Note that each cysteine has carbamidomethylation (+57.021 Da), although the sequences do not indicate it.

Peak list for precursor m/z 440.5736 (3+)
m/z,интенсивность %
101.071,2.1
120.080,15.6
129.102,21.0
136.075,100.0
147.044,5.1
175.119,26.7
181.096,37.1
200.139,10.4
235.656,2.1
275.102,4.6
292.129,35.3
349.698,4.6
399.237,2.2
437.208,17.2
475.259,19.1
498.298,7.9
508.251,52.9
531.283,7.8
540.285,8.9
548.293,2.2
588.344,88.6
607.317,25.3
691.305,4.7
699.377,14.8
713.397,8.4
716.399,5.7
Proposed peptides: {"AKAAGVSQVAFDR": "99%"}
Formula: C57H94N18O18 | Precursor neutral mass: 1318.699 Da
Explained peaks:
m/z 101.071: immonium Q
m/z 120.080: immonium F
m/z 175.119: y1
m/z 200.139: b2
m/z 399.237: b5
m/z 437.208: y3
m/z 498.298: b6
m/z 508.251: y4
m/z 607.317: y5
m/z 713.397: b8

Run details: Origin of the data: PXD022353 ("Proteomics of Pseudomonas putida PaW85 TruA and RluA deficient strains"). The sample under study is from Pseudomonas putida KT2440. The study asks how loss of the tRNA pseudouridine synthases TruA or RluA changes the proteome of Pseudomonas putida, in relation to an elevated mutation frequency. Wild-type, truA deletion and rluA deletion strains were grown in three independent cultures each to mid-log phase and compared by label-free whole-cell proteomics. Sample conditions: strain: PaW85 (KT2440 isogenic); material: whole cells; genotype: truA deletion; medium: M9 glucose + casamino acids; time: mid-log phase. Digestion protease: trypsin. The measurements were made on LTQ Orbitrap XL.